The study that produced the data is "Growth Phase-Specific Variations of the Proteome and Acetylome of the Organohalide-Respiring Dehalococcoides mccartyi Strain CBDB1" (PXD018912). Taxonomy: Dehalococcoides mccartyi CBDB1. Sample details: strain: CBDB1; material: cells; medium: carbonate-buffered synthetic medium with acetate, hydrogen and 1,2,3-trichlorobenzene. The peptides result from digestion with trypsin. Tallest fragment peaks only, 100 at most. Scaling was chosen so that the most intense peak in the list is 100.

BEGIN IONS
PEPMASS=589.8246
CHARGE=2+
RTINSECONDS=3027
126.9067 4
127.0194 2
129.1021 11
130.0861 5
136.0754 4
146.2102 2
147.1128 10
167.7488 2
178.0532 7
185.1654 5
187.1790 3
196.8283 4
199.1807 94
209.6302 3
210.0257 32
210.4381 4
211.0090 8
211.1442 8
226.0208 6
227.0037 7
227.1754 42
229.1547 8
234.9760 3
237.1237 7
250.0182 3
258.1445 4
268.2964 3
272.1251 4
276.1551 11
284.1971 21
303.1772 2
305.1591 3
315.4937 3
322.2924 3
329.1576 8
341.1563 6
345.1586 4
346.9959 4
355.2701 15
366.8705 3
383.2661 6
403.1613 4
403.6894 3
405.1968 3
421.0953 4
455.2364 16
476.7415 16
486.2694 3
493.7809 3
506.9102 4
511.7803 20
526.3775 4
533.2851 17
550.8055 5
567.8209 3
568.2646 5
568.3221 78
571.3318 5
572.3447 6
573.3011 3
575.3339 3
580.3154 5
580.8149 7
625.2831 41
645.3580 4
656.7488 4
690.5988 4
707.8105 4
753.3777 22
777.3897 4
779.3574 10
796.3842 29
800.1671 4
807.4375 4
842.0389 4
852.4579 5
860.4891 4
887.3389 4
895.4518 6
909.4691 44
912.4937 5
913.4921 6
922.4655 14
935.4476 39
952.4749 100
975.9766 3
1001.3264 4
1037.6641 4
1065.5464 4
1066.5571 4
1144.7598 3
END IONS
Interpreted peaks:
* 147.1128 = y1
* 276.1551 = y2
* 405.1968 = y3
* 568.2646 = y4
* 625.2831 = y5
* 796.3842 = y6
* 895.4518 = y7
* 952.4749 = y8
* 476.7415 = y8++
* 533.2851 = y9++
* 227.1754 = b2
* 284.1971 = b3
* 383.2661 = b4
* 129.1021 = y1-H2O
* 130.0861 = y1-NH3
* 258.1445 = y2-H2O
* 779.3574 = y6-NH3
* 935.4476 = y8-NH3
* 199.1807 = a2
* 355.2701 = a4
* 580.8149 = p-H2O++
* 136.0754 = imm(Y)
First choice: LLGVK[Carbamyl]GYEEK, 0.90
Mods: carbamylation on K5
Molecular formula: C53H87N13O17
Theoretical neutral mass: 1177.6343 Da
Precursor error: +0.3 ppm
Intensity explained: 50%
Bond coverage: 9 of 9
From protein: Uncharacterized protein (cbdbA1245, A0A916NZA8)
Location: 91-100
Protein's organism: Dehalococcoides mccartyi
Residues the ladder does not order: none